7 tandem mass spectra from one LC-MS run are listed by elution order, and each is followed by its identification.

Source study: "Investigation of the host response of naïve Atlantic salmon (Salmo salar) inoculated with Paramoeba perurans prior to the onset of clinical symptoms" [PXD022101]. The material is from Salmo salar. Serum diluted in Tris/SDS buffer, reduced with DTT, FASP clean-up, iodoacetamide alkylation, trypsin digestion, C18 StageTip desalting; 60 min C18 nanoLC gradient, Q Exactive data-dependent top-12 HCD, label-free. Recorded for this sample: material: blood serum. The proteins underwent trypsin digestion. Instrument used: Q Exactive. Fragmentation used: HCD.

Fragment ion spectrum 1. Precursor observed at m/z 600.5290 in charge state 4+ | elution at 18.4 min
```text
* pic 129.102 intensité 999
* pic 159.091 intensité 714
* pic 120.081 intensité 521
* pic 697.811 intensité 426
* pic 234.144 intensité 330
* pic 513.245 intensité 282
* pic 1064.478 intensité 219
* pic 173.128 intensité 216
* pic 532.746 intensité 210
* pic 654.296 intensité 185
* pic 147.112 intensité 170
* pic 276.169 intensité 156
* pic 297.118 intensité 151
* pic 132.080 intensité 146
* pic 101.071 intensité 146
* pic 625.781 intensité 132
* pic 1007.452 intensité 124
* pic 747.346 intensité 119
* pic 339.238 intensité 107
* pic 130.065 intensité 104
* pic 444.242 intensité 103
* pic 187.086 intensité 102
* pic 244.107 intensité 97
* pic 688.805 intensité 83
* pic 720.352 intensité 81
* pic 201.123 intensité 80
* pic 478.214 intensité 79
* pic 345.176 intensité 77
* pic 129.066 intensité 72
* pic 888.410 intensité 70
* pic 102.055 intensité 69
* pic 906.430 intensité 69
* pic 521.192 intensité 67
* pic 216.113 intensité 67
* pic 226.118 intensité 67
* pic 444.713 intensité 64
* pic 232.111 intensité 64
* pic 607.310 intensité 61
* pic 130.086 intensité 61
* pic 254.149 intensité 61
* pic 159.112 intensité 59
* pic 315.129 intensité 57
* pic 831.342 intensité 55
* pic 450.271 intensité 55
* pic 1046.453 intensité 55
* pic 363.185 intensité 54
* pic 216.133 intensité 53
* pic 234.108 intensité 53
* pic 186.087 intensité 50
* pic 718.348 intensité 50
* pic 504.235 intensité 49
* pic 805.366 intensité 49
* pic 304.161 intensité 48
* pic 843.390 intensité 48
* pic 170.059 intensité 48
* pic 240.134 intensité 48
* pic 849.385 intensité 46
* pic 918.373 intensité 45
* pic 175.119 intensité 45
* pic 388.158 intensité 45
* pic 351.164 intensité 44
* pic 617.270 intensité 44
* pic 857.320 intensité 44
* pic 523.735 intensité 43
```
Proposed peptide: FKEGQQSTVSGWGGTENKDESK
Probability correct: 0.90
Other candidates: none
Molecular formula: C101H155N29O39 | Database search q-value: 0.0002 | Order taken from the database: F1-K2, E3-Q6, S7-T8, G14-T15, N17-K18
Identified fragments: 147.11 = y1 | 234.14 = y2 | 363.19 = y3 | 478.21 = y4 | 720.35 = y6 | 849.39 = y7 | 1007.45 = y9 | 504.24 = y9++ | 1064.48 = y10 | 532.75 = y10++ | 625.78 = y11++ | 654.30 = y12++ | 697.81 = y13++ | 747.35 = y14++ | 276.17 = b2 | 718.35 = b6 | 906.43 = b8 | 129.10 = y1-H2O | 130.09 = y1-NH3 | 216.13 = y2-H2O | 345.18 = y3-H2O | 523.74 = y10-H2O++ | 617.27 = y11-NH3++ | 688.81 = y13-H2O++ | 351.16 = b6-NH3++ | 888.41 = b8-H2O | 444.71 = b8-H2O++ | 173.13 = internal TV-CO | 186.09 = internal GQ | 201.12 = internal TV | 216.11 = internal GW-CO | 244.11 = internal GW | 297.12 = internal EGQ-H2O | 315.13 = internal EGQ | 388.16 = internal SGWG | 101.07 = imm Q | 102.06 = imm E | 120.08 = imm F | 159.09 = imm W

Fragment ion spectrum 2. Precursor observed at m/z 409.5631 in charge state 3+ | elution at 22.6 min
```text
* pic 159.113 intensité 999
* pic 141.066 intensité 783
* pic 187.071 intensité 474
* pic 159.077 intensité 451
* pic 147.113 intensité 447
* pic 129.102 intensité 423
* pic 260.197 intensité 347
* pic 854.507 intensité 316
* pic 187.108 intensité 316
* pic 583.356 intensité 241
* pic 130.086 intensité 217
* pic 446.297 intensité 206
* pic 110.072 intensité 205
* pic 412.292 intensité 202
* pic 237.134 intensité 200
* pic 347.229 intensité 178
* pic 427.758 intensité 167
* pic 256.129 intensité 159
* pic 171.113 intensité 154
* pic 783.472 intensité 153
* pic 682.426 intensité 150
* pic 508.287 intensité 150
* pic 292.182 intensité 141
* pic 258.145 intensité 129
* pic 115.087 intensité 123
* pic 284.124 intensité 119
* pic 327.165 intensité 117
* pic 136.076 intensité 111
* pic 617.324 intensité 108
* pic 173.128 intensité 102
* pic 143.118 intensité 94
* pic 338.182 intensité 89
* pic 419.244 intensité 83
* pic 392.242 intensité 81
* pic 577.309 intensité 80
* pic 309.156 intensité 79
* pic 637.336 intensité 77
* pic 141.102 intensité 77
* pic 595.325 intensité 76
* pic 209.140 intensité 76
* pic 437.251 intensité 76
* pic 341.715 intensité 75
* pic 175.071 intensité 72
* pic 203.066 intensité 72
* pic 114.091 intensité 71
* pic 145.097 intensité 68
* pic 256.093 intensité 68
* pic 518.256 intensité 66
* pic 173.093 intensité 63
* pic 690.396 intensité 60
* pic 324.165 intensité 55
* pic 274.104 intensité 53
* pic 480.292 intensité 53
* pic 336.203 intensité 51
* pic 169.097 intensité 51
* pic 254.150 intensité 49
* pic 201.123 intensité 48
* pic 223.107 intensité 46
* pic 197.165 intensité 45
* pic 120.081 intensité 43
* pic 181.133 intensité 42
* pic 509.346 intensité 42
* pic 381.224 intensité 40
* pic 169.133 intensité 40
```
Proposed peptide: ADSVATVHVSIK
Probability correct: 0.99
Other candidates: none
Molecular formula: C53H91N15O18 | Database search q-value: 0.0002 | Order taken from the database: A1-D2
Identified fragments: 147.11 = y1 | 260.20 = y2 | 347.23 = y3 | 446.30 = y4 | 583.36 = y5 | 292.18 = y5++ | 682.43 = y6 | 341.72 = y6++ | 783.47 = y7 | 392.24 = y7++ | 854.51 = y8 | 427.76 = y8++ | 187.07 = b2 | 274.10 = b3 | 129.10 = y1-H2O | 130.09 = y1-NH3 | 419.24 = y8-NH3++ | 256.09 = b3-H2O | 159.08 = a2 | 143.12 = internal VA-CO | 145.10 = internal AT-CO | 159.11 = internal SV-CO | 169.10 = internal SV-H2O | 171.11 = internal VA | 173.09 = internal AT | 173.13 = internal TV-CO | 175.07 = internal DS-CO | 187.11 = internal SV | 201.12 = internal TV | 203.07 = internal DS | 209.14 = internal VH-CO | 237.13 = internal VH | 258.15 = internal SVA | 324.17 = internal HVS | 336.20 = internal VHV | 338.18 = internal TVH | 437.25 = internal TVHV | 110.07 = imm H

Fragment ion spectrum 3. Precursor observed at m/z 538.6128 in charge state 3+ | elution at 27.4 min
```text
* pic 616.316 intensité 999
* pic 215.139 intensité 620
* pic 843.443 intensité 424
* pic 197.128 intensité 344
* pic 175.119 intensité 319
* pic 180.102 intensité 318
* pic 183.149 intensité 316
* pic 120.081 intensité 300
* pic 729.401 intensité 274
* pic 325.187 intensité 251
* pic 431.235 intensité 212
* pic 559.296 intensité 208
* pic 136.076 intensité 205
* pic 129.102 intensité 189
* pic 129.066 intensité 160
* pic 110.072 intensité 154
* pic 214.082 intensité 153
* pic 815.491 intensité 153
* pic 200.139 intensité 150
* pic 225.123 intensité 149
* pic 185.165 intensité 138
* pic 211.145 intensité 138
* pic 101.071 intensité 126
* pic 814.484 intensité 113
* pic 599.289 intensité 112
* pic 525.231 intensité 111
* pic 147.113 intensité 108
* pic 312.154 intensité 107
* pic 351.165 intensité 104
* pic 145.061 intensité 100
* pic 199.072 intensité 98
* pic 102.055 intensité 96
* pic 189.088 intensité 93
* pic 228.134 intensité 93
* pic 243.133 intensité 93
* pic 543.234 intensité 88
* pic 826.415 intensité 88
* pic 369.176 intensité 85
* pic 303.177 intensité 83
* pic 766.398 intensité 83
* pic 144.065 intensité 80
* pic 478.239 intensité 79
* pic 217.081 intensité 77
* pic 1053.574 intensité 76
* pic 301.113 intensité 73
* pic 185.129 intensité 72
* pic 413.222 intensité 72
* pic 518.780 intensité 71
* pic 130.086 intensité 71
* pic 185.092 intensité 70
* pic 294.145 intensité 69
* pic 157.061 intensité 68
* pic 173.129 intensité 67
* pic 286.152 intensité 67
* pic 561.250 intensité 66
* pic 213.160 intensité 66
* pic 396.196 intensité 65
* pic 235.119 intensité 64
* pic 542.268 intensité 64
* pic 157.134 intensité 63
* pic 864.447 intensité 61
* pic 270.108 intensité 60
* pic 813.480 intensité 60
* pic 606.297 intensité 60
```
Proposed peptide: EISGSSPINLGQQQR
Probability correct: 0.99
Other candidates: none
Molecular formula: C66H112N22O25 | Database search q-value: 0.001 | Order taken from the database: E1-I2, S3-S6, P7-I8
Identified fragments: 175.12 = y1 | 303.18 = y2 | 431.24 = y3 | 559.30 = y4 | 616.32 = y5 | 729.40 = y6 | 843.44 = y7 | 1053.57 = y9 | 243.13 = b2 | 561.25 = b6 | 286.15 = y2-NH3 | 542.27 = y4-NH3 | 599.29 = y5-NH3 | 826.42 = y7-NH3 | 518.78 = y9-NH3++ | 225.12 = b2-H2O | 312.15 = b3-H2O | 369.18 = b4-H2O | 102.06 = a1 | 215.14 = a2 | 145.06 = internal SG | 183.15 = internal PI-CO | 185.09 = internal SP | 200.14 = internal IN-CO | 211.15 = internal PI | 228.13 = internal IN | 325.19 = internal PIN | 101.07 = imm Q

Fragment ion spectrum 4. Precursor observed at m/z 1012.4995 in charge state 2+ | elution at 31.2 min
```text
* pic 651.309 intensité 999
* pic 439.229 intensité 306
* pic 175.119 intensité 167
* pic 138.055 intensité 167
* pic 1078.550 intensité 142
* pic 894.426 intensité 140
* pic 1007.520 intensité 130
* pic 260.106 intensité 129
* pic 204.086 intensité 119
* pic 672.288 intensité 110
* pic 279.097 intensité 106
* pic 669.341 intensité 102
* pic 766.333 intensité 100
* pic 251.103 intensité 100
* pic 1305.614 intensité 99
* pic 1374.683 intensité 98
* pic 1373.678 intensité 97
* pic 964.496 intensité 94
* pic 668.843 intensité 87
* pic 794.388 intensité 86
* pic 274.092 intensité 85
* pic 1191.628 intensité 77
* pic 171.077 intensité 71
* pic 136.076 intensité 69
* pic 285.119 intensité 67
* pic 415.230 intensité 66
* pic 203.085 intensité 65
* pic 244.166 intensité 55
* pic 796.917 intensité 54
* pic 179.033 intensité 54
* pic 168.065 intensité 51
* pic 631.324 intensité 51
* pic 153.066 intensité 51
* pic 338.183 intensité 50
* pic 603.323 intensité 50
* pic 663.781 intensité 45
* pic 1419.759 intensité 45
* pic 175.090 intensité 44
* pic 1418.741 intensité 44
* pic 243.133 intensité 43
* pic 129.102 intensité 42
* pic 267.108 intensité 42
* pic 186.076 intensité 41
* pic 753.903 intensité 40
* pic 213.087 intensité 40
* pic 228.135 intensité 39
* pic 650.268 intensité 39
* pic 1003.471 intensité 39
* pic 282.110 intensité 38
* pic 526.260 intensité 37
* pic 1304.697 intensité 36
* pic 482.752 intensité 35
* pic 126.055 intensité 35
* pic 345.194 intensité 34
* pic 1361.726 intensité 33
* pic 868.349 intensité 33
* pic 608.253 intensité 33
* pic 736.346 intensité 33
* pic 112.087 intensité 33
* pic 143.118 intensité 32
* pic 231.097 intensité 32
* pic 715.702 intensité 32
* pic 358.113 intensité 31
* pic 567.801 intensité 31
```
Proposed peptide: GGSTESSGGLLAIKDPDTYR
Probability correct: 0.99
Other candidates: none
Molecular formula: C85H138N24O33 | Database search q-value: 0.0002 | Order taken from the database: G1-E5, P16-D17
Identified fragments: 175.12 = y1 | 338.18 = y2 | 439.23 = y3 | 651.31 = y5 | 766.33 = y6 | 894.43 = y7 | 1007.52 = y8 | 1078.55 = y9 | 1191.63 = y10 | 1304.70 = y11 | 1361.73 = y12 | 1418.74 = y13 | 796.92 = y15++ | 1373.68 = b15 | 285.12 = b4-H2O | 213.09 = internal DP | 228.14 = internal GGL | 231.10 = internal TE | 112.09 = imm R-NH3 | 136.08 = imm Y | 1374.68 = b15 iso1

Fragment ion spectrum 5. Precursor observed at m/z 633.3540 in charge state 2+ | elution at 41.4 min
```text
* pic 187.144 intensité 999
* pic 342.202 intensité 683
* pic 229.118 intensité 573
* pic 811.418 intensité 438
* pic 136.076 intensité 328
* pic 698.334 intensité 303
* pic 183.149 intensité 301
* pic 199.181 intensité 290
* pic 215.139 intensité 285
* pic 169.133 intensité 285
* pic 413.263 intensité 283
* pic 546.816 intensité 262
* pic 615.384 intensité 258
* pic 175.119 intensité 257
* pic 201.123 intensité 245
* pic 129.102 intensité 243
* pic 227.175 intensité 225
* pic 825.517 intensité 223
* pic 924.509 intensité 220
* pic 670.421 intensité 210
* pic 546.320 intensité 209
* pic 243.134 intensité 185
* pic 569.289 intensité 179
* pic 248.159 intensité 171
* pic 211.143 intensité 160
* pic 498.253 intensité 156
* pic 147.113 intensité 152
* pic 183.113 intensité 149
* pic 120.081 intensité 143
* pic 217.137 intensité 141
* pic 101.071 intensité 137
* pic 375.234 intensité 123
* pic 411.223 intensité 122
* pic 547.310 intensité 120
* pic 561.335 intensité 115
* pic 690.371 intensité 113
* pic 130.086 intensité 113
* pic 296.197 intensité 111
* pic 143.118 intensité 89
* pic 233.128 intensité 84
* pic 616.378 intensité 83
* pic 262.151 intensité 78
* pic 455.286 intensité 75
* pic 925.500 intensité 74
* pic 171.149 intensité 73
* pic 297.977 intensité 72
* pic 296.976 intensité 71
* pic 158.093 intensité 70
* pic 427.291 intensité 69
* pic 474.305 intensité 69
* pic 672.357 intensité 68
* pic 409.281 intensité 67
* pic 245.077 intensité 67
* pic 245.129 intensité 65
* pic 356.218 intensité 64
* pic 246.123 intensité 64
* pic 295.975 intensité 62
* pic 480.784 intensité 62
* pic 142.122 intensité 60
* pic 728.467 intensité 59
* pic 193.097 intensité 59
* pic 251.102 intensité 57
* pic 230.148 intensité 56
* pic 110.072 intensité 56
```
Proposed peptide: LDLLIEASYTK
Probability correct: 0.99
Other candidates: none
Molecular formula: C58H96N12O19 | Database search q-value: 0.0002 | Order taken from the database: L1-D2
Identified fragments: 147.11 = y1 | 248.16 = y2 | 411.22 = y3 | 498.25 = y4 | 569.29 = y5 | 698.33 = y6 | 811.42 = y7 | 924.51 = y8 | 229.12 = b2 | 342.20 = b3 | 455.29 = b4 | 129.10 = y1-H2O | 130.09 = y1-NH3 | 230.15 = y2-H2O | 201.12 = a2 | 427.29 = a4 | 356.22 = internal LIE | 136.08 = imm Y

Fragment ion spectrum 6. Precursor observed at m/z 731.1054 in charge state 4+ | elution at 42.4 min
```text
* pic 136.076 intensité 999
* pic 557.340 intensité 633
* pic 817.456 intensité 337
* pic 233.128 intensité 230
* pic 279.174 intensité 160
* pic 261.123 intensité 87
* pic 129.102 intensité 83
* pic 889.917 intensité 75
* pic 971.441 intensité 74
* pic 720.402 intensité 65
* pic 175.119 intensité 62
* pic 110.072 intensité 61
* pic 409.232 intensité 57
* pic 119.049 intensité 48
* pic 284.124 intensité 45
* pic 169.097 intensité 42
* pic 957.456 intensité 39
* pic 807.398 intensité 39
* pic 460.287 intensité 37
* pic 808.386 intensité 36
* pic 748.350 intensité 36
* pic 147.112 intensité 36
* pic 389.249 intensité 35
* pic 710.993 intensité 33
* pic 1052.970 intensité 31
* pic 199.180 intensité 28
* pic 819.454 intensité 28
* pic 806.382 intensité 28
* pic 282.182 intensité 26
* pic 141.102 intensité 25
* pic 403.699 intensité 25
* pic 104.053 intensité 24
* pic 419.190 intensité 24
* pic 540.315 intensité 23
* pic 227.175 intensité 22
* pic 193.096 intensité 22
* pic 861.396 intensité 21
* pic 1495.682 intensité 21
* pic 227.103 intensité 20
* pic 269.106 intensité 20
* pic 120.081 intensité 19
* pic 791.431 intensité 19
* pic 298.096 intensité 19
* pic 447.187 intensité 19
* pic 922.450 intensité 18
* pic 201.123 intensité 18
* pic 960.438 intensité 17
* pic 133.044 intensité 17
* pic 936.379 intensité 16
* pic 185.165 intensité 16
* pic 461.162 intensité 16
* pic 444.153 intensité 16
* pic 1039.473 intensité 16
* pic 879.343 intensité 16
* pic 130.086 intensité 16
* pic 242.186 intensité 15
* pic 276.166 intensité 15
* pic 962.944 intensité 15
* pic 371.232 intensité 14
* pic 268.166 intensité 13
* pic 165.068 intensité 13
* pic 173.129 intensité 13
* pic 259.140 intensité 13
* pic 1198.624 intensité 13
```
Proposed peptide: KLEYGSIMIYHC(+57.02)PEGYYPYPALTR
Probability correct: 0.99
Other candidates: none
Molecular formula: C136H197N31O37S2 | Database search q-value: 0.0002 | Order taken from the database: K1-L2, Y4-I7, M8-Y10, H11-C12, P13-E14
Identified fragments: 175.12 = y1 | 276.17 = y2 | 389.25 = y3 | 460.29 = y4 | 557.34 = y5 | 279.17 = y5++ | 720.40 = y6 | 817.46 = y7 | 409.23 = y7++ | 710.99 = y17+++ | 242.19 = b2 | 371.23 = b3 | 791.43 = b7 | 1198.62 = b10 | 1495.68 = b12 | 748.35 = b12++ | 861.40 = b14++ | 889.92 = b15++ | 971.44 = b16++ | 1052.97 = b17++ | 259.14 = y2-NH3 | 540.32 = y5-NH3 | 962.94 = b16-NH3++ | 141.10 = internal PA-CO | 169.10 = internal PA | 173.13 = internal SI-CO | 201.12 = internal SI | 227.10 = internal PE | 233.13 = internal YP-CO | 261.12 = internal YP | 282.18 = internal PAL | 284.12 = internal PEG | 298.10 = internal HC(+57.02) | 444.15 = internal C(+57.02)PEG | 447.19 = internal PEGY | 461.16 = internal YHC(+57.02) | 104.05 = imm M | 110.07 = imm H | 133.04 = imm C(cam) | 136.08 = imm Y

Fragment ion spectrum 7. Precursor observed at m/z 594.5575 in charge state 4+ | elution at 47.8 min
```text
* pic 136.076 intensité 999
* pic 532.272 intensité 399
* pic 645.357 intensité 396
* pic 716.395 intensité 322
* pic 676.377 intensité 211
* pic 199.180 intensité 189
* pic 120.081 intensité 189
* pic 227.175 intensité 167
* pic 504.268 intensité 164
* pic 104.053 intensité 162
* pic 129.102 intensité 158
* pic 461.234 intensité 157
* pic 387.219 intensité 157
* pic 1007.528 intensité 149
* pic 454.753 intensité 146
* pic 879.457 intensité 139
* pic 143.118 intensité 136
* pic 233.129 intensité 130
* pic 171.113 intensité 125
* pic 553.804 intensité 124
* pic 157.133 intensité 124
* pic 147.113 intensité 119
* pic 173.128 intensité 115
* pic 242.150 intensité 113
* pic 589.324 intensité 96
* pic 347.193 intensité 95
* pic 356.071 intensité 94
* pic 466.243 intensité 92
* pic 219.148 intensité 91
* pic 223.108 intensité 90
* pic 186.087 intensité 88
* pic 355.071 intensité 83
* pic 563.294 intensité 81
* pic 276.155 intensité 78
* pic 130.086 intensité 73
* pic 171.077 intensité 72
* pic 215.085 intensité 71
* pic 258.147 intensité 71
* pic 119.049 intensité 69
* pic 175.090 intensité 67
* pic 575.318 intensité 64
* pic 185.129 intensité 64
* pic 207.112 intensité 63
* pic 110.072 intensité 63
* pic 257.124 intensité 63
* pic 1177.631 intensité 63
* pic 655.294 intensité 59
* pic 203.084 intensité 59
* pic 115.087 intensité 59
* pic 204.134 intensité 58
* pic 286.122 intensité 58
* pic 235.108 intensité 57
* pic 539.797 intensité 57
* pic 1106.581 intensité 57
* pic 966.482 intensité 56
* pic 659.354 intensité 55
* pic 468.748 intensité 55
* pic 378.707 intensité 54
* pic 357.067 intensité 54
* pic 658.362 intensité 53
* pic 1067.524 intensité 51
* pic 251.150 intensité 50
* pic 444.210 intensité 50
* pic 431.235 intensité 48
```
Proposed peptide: LPHLTNPYAVAMTSYALANAEK
Probability correct: 0.99
Other candidates: none
Molecular formula: C107H167N27O32S | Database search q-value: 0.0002 | Order taken from the database: L1-N6, M12-T13
Identified fragments: 147.11 = y1 | 276.16 = y2 | 347.19 = y3 | 461.23 = y4 | 532.27 = y5 | 645.36 = y6 | 716.40 = y7 | 879.46 = y8 | 966.48 = y9 | 676.38 = b6 | 387.22 = b7++ | 468.75 = b8++ | 1007.53 = b9 | 504.27 = b9++ | 553.80 = b10++ | 1177.63 = b11 | 589.32 = b11++ | 129.10 = y1-H2O | 130.09 = y1-NH3 | 258.15 = y2-H2O | 444.21 = y4-NH3 | 658.36 = b6-H2O | 659.35 = b6-NH3 | 378.71 = b7-NH3++ | 143.12 = internal AV-CO | 157.13 = internal AL-CO | 171.11 = internal AV | 175.09 = internal AM-CO | 185.13 = internal AL | 186.09 = internal AN | 203.08 = internal AM | 207.11 = internal YA-CO | 235.11 = internal YA | 242.15 = internal AVA | 251.15 = internal HL | 257.12 = internal ANA | 466.24 = internal HLTN | 563.29 = internal PHLTN | 104.05 = imm M | 110.07 = imm H | 136.08 = imm Y